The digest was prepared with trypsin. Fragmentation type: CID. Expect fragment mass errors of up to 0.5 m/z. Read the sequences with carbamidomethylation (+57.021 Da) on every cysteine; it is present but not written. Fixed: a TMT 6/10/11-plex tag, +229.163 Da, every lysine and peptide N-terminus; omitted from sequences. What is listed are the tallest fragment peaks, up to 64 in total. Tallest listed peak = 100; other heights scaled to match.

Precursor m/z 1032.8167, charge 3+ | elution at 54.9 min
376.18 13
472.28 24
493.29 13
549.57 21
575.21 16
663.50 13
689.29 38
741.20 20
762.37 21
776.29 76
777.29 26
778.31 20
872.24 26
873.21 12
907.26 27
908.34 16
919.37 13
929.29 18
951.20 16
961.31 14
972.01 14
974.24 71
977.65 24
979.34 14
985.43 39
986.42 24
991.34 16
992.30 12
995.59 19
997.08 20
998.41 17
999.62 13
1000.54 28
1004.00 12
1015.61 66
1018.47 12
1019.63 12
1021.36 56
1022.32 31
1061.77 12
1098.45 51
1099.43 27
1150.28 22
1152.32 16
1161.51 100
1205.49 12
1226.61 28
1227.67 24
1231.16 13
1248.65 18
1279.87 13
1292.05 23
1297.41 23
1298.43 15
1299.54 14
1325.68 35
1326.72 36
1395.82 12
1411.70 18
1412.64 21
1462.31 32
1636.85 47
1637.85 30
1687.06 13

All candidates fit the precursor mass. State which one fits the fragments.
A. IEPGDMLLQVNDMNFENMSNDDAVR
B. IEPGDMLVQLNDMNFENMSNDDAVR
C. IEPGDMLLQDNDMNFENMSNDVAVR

Answer: A

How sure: almost certain
Peak labels:
575.21  y5
689.29  y6
776.29  y7
907.26  y8
1021.36  y9
1150.28  y10
1297.41  y11
472.28  b2
741.20  b5
872.24  b6
985.43  b7
1098.45  b8
1226.61  b9
1325.68  b10
663.50  b10²⁺
974.24  b15²⁺
1161.51  b18²⁺
1411.70  a11 or y12
777.29  y7 M+1
873.21  b6 M+1
908.34  y8 M+1
986.42  b7 M+1
1022.32  y9 M+1
1099.43  b8 M+1
1227.67  b9 M+1
1298.43  y11 M+1
1326.72  b10 M+1